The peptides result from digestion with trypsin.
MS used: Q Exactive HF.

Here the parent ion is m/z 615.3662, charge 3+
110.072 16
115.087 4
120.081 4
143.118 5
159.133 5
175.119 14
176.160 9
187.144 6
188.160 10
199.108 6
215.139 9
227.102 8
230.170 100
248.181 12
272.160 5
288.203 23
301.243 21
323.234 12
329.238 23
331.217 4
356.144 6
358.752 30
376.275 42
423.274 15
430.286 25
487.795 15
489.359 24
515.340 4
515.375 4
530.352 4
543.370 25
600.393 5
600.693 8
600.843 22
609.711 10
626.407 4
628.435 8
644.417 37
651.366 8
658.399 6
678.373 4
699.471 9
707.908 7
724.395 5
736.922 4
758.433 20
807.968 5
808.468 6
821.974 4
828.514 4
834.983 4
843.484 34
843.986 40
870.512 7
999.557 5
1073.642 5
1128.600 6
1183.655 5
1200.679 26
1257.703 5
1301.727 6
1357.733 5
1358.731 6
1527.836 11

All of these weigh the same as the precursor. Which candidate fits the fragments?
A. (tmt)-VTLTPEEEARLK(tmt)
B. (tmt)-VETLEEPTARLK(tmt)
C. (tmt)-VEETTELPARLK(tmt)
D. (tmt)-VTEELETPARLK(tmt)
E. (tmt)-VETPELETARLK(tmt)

Candidate A: (tmt)-VTLTPEEEARLK(tmt). Compare the matched b and y ions: 20 for A, 8 for B, 8 for C, 10 for D and 8 for E.

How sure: 0.99
Fragment ions: {"376.28": "y(1)", "489.36": "y(2)", "323.23": "y(3)++", "358.75": "y(4)++", "423.27": "y(5)++", "487.80": "y(6)++", "1200.68": "y(8)", "600.84": "y(8)++", "1301.73": "y(9)", "651.37": "y(9)++", "707.91": "y(10)++", "758.43": "y(11)++", "329.24": "b(1)", "430.29": "b(2)", "543.37": "b(3)", "644.42": "b(4)", "870.51": "b(6)", "999.56": "b(7)", "1128.60": "b(8)", "678.37": "b(10)++", "628.44": "y(3)-NH3", "699.47": "y(4)-NH3", "828.51": "y(5)-NH3", "1183.66": "y(8)-NH3", "626.41": "b(4)-H2O", "301.24": "a(1)", "515.38": "a(3)", "187.14": "internal-TL-CO", "199.11": "internal-TP", "215.14": "internal-TL", "227.10": "internal-PE", "356.14": "internal-PEE", "230.17": "tag ion"}